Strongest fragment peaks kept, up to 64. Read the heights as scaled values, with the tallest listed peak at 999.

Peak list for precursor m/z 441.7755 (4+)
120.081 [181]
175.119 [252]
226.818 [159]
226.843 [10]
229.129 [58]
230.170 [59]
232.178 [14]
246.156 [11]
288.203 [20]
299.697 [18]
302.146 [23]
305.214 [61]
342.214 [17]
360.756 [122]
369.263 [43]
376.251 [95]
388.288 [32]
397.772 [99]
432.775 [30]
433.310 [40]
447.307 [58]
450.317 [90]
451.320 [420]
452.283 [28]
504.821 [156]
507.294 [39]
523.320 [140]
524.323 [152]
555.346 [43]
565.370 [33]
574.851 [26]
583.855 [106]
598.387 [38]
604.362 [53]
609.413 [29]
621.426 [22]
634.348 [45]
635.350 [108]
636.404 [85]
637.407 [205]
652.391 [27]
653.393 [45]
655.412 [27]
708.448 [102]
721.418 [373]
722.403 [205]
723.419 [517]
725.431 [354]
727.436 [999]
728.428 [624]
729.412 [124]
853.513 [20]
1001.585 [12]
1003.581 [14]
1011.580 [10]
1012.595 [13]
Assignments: y1+ (451.320); y2+ (598.387); y2++ (299.697); y3+ (655.412); b1++ (369.263); b2++ (397.772); b3++ (447.307); b4++ (504.821); b5++ (555.346); b6++ (583.855); y1-H2O+ (433.310); b6-H2O++ (574.851); immonium F (120.081); tag ion (305.214)
Likeliest peptide: (+304.21)-K(+304.21)GVDTGFK(+304.21) (prob. 99%)
Formula: C62[13C]21H137N13[15N]6O21; Precursor error: -1.9 ppm; Share of listed intensity explained: 20%; Bonds covered: 7 of 7; Precursor neutral mass: 1763.073 Da; Order not fixed by the main ion series: none

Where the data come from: Protein digestion was performed with trypsin. MS used: Orbitrap Fusion Lumos.